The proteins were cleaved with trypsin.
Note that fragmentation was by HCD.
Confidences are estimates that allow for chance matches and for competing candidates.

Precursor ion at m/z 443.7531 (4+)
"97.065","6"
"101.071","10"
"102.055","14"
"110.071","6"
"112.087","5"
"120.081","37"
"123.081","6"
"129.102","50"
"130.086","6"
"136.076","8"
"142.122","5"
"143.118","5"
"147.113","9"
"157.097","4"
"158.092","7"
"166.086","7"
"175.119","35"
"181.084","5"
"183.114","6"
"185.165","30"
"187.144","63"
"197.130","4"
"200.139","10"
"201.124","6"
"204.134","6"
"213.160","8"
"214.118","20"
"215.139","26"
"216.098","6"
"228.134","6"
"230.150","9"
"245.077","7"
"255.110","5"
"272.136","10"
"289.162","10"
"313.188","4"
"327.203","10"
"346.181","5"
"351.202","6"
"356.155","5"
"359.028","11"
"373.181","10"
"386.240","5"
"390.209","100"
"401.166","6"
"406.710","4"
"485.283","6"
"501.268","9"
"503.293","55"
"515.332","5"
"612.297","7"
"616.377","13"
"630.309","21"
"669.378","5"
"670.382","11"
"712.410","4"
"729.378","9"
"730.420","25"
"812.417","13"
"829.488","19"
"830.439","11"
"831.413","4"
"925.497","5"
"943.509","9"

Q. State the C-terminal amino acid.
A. Arginine, i.e. R.

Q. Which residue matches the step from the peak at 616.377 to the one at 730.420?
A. Between the peaks lies a gap of 114.043, matching asparagine (N), for which the residue mass is 114.043.

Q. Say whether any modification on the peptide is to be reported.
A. No, nothing to report.

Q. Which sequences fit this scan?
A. TKGVDEVTIVNILTNR
Match probability: 99%

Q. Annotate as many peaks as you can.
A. y1 175.12 | y2 289.16 | y3 390.21 | y4 503.29 | y5 616.38 | y6 730.42 | y7 829.49 | b2 230.15 | b4 386.24 | b5 501.27 | b6 630.31 | b7 729.38 | b9 943.51 | y1-17 158.09 | y2-17 272.14 | y3-17 373.18 | y4-18 485.28 | y6-18 712.41 | b6-18 612.30 | b8-18 812.42 | b8-18^2+ 406.71 | b9-18 925.50 | internal GV-28 129.10 | internal GV 157.10 | internal VT-18 183.11 | internal IV-28 185.17 | internal TI-28 187.14 | internal TI-18 197.13 | internal NI-28 200.14 | internal VT 201.12 | internal IV 213.16 | internal VN 214.12 | internal TI 215.14 | internal TN 216.10 | internal NI 228.13 | internal DE 245.08 | internal IVN 327.20 | internal GVDE 401.17 | E immonium 102.06 | R-17 immonium 112.09